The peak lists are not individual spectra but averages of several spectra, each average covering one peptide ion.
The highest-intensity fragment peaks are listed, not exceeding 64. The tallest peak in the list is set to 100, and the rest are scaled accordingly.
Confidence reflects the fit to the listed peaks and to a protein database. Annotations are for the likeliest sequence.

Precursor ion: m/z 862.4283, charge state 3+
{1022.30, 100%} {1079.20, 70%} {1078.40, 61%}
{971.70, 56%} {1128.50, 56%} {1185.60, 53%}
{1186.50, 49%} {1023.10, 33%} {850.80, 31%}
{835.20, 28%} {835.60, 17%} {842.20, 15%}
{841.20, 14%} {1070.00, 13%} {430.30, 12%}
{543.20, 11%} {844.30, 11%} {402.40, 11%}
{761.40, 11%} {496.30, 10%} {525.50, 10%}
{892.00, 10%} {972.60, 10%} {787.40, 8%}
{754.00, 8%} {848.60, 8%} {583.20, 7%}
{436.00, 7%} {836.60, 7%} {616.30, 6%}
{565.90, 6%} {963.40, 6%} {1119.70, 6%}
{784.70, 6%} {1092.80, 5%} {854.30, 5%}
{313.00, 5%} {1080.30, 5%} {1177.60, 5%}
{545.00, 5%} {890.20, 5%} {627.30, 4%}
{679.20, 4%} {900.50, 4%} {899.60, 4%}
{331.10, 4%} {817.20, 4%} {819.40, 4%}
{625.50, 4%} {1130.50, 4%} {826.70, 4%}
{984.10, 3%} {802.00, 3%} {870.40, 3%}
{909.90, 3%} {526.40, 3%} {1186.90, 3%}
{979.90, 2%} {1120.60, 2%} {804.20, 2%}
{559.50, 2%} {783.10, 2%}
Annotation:
y4: 496.30
y5 +S: 583.20
y8 +SSI: 870.40
y10 +FL: 1130.50
y10^2: 565.90
y13^2 +DYL: 761.40
y14^2 +F: 835.20
y16^2 +C(cam)L: 971.70
y17^2 +T: 1022.30
y18^2 +L: 1078.40
y20^2 +DV: 1185.60
b3 +NTD: 331.10
b4 +V: 430.30
b5 +L: 543.20
b13^2: 802.00
b6-NH3: 627.30
b7-NH3: 787.40
b8-NH3: 900.50
y18-H2O^2 or y18-NH3^2: 1070.00
y19^2 or b20-H2O^2: 1128.50
Peptide: NTDVLTC(cam)LFDYLFLSSISPSHR (confidence 0.99)
Theoretical neutral mass: 2584.2632 Da
Share of listed intensity explained: 52%
Organism: Schizosaccharomyces pombe

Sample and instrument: organism=Schizosaccharomyces pombe. Fragmented by CID. Fragments were measured at unit resolution, so match them within 0.5 m/z.